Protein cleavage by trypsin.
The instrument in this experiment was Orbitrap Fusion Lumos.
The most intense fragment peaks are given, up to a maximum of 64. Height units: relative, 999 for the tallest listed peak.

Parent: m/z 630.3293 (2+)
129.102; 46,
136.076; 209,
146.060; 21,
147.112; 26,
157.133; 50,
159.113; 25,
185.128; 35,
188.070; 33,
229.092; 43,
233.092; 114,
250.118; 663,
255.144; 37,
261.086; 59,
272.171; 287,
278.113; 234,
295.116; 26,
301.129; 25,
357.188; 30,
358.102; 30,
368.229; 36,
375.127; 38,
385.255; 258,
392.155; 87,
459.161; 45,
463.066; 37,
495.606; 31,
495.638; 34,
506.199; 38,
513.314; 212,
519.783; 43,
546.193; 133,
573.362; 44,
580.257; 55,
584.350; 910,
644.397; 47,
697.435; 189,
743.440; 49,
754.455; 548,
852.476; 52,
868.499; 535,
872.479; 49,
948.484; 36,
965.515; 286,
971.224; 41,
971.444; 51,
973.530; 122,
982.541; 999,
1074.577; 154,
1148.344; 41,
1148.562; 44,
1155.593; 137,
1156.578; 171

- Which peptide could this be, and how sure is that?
  NYNNGIAQLPR [0.99]

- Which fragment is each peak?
  272.171: y2+ | 385.255: y3+ | 513.314: y4+ | 584.350: y5+ | 697.435: y6+ | 754.455: y7+ | 868.499: y8+ | 982.541: y9+ | 278.113: b2+ | 392.155: b3+ | 506.199: b4+ | 255.144: y2-NH3+ | 368.229: y3-NH3+ | 965.515: y9-NH3+ | 261.086: b2-NH3+ | 375.127: b3-NH3+ | 546.193: b5-NH3+ | 250.118: a2+ | 157.133: internal IA-CO | 185.128: internal IA | 229.092: internal NN | 136.076: immonium Y

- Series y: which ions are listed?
  y2, y3, y4, y5, y6, y7, y8 and y9.